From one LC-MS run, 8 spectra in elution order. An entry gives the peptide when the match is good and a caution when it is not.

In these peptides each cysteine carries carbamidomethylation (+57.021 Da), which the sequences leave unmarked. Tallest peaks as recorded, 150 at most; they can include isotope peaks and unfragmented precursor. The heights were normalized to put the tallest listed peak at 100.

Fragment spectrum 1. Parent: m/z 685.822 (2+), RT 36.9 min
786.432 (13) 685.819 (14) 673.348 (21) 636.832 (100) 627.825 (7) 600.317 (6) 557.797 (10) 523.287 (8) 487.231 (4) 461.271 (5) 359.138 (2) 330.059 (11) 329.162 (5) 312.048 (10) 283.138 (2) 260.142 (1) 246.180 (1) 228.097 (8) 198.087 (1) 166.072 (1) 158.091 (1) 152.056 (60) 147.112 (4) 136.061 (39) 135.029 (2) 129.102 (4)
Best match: SAS[+79.9663]MKLPDNTVK
Conf.: highly likely, 90%
Other contenders: S[+79.9663]ASMKLPDNTVK [less likely, 10%]
Labelled peaks (first sequence):
129.102 → y1-H2O
147.112 → y1
228.097 → b3-H3PO4
246.180 → y2
260.142 → internal-MK
359.138 → b4-H3PO4
461.271 → y4
487.231 → b5-H3PO4
523.287 → y9^2
557.797 → y10-H3PO4^2
600.317 → b6-H3PO4
636.832 → prec-H3PO4^2
673.348 → y6
685.819 → prec^2
786.432 → y7

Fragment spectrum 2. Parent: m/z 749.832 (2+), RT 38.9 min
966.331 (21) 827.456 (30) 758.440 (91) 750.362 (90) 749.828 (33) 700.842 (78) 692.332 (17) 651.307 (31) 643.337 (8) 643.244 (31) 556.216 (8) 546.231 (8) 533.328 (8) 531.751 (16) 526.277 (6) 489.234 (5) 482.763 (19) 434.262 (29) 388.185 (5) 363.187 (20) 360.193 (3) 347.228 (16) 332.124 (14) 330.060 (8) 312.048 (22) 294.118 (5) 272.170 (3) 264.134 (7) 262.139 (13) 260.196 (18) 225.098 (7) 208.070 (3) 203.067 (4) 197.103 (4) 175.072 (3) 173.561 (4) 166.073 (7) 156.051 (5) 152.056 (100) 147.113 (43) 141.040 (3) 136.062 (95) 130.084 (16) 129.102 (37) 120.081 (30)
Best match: DSFSHS[+79.9663]PGAVSSLK
Conf.: almost certain, 99%
Labelled peaks:
120.081 → immonium F
129.102 → y1-H2O
130.084 → y1-NH3
147.113 → y1
175.072 → a2
197.103 → internal-SH-CO
203.067 → b2
225.098 → internal-SH
260.196 → y2
332.124 → b3-H2O
347.228 → y3
434.262 → y4
482.763 → y10-H3PO4^2
526.277 → y11-H3PO4^2
531.751 → y10^2
533.328 → y5
556.216 → b5-H2O
643.244 → b6-H3PO4
643.337 → y13-H3PO4^2
700.842 → prec-H3PO4^2
749.828 → prec^2
758.440 → y8
827.456 → y9-H3PO4
966.331 → b9

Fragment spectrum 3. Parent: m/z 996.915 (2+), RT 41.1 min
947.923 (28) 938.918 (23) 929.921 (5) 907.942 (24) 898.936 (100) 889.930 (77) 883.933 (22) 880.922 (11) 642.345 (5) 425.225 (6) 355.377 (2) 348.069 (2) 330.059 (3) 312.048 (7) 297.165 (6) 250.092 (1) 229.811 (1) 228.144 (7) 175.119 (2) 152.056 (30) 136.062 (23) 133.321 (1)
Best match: RAS[+79.9663]QSSLES[+79.9663]STGPPCIR
Conf.: less likely, 20%
Other contenders: RAS[+79.9663]QSSLESS[+79.9663]TGPPCIR [less likely, 20%]; RAS[+79.9663]QS[+79.9663]SLESSTGPPCIR [less likely, 15%]; RAS[+79.9663]QSS[+79.9663]LESSTGPPCIR [less likely, 15%]
Labelled peaks (first sequence):
175.119 → y1
228.144 → b2
297.165 → b3-H3PO4
425.225 → b4-H3PO4
642.345 → y5
947.923 → prec-H3PO4^2

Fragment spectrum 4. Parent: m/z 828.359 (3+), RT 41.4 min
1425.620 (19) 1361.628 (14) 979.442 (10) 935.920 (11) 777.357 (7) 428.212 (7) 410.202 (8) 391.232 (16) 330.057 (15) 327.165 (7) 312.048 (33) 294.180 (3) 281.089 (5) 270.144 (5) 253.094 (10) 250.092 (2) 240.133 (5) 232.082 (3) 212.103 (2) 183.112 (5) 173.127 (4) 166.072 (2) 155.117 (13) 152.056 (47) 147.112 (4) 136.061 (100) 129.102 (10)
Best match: S[+79.9663]ISGTSTSEKPNSM[+15.9949]DTANTSPFK
Conf.: highly likely, 85%
Labelled peaks:
129.102 → y1-H2O
147.112 → y1
183.112 → b2-H3PO4
253.094 → a2
270.144 → b3-H3PO4
281.089 → b2
294.180 → y2
327.165 → b4-H3PO4
391.232 → y3
428.212 → b5-H3PO4
777.357 → y14^2
935.920 → y17^2
979.442 → y18^2
1361.628 → y13-CH4SO
1425.620 → y13

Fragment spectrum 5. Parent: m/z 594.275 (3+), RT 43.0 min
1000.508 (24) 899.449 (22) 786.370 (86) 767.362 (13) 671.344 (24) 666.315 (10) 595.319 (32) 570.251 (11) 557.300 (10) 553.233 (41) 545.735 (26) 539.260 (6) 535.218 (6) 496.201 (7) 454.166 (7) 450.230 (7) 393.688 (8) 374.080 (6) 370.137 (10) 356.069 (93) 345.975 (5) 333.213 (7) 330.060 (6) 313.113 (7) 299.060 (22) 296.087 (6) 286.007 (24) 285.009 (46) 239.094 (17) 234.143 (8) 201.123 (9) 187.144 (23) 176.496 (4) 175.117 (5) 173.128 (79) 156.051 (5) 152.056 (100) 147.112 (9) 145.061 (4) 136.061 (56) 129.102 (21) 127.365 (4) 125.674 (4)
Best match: GGIM[+15.9949]APKDIMTNT[+79.9663]HAK
Conf.: about even, 45%
Other contenders: GGIM[+15.9949]APKDIMT[+79.9663]NTHAK [about even, 45%]
Labelled peaks (first sequence):
129.102 → y1-H2O
147.112 → y1
201.123 → y2-NH3
393.688 → b8^2
450.230 → b9^2
671.344 → b7
786.370 → b8
899.449 → b9

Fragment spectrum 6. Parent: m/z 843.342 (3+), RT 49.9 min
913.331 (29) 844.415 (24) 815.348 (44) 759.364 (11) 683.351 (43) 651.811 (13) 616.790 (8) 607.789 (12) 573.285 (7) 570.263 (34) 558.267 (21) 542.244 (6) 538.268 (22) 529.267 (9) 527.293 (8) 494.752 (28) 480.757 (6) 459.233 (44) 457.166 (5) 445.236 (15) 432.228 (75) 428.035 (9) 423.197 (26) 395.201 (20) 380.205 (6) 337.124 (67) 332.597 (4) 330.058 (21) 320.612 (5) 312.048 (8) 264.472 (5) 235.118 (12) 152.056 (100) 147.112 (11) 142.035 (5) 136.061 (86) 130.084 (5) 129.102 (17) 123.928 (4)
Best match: DGLHFLPHASSSAQS[+79.9663]PCGS[+79.9663]PGMK
Conf.: about even, 45%
Other contenders: DGLHFLPHASS[+79.9663]SAQSPCGS[+79.9663]PGMK [less likely, 20%]; DGLHFLPHASSS[+79.9663]AQSPCGS[+79.9663]PGMK [less likely, 20%]
Labelled peaks (first sequence):
129.102 → y1-H2O
130.084 → y1-NH3
147.112 → y1
235.118 → internal-PH
395.201 → a4
423.197 → b4
432.228 → y4
457.166 → y8^2
459.233 → b8^2
494.752 → b9^2
529.267 → b10-H2O^2
538.268 → b10^2
558.267 → y6-H3PO4
570.263 → b5
651.811 → b13-H2O^2
683.351 → b6
759.364 → b15-H3PO4^2
815.348 → y8-H3PO4
913.331 → y8

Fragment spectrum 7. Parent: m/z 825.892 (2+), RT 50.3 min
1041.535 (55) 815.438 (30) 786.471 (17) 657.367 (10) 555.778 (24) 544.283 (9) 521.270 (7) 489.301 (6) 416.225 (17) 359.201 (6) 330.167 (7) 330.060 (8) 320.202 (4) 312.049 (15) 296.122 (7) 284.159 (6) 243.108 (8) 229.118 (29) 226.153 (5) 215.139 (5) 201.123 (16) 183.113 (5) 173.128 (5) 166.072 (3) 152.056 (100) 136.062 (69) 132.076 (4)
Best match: VETLS[+79.9663]PESALQGSPR
Conf.: almost certain, 99%
Labelled peaks:
201.123 → a2
215.139 → internal-TL
229.118 → b2
330.167 → b3
359.201 → y3
416.225 → y4
521.270 → y10^2
544.283 → y5
555.778 → y11-H3PO4^2
657.367 → y6
815.438 → y8
1041.535 → y10

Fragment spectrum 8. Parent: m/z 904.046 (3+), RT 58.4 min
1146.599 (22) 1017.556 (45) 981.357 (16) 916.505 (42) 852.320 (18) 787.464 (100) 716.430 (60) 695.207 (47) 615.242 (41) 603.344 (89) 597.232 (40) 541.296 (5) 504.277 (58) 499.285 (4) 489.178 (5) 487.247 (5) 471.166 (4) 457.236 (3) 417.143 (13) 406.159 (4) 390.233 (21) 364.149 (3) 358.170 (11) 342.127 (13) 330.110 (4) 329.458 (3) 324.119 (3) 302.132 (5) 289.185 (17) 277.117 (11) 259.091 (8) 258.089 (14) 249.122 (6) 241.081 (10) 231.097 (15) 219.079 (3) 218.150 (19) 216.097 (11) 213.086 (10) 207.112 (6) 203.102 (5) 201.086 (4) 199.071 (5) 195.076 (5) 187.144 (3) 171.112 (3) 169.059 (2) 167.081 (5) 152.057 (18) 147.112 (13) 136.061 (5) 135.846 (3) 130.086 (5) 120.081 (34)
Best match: MSES[+79.9663]PTPCSGSSFEETEALVNTAAK
Conf.: more likely than not, 80%
Other contenders: MSESPT[+79.9663]PCSGSSFEETEALVNTAAK [less likely, 10%]
Labelled peaks (first sequence):
120.081 → immonium F
130.086 → y1-NH3
147.112 → y1
201.086 → internal-EA
203.102 → internal-ET-CO
213.086 → internal-ET-H2O
216.097 → internal-NT
218.150 → y2
219.079 → b2
231.097 → internal-ET
241.081 → internal-EE-H2O
249.122 → internal-FE-CO
258.089 → internal-PC
259.091 → internal-EE
277.117 → internal-FE
289.185 → y3
302.132 → internal-TEA
330.110 → b3-H2O
358.170 → internal-NTAA
364.149 → internal-SFE
390.233 → y4
406.159 → internal-FEE
417.143 → b4-H3PO4
487.247 → y5-NH3
489.178 → internal-EETE
504.277 → y5
603.344 → y6
615.242 → b6-H3PO4
695.207 → b6-H2O
716.430 → y7
787.464 → y8
916.505 → y9
1017.556 → y10
1146.599 → y11

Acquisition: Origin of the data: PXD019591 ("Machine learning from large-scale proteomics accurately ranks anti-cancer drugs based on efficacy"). The origin of the sample is Homo sapiens. Urea lysis, trypsin digestion, Oasis HLB desalting, TiO2 phosphopeptide enrichment; LC-MS/MS on Dionex UltiMate 3000 with Q Exactive Plus, 60 min gradient, data-dependent HCD acquisition. Conditions of this sample: material: cancer cell line. The peptides result from digestion with trypsin. What were the spectra measured on? Q Exactive Plus.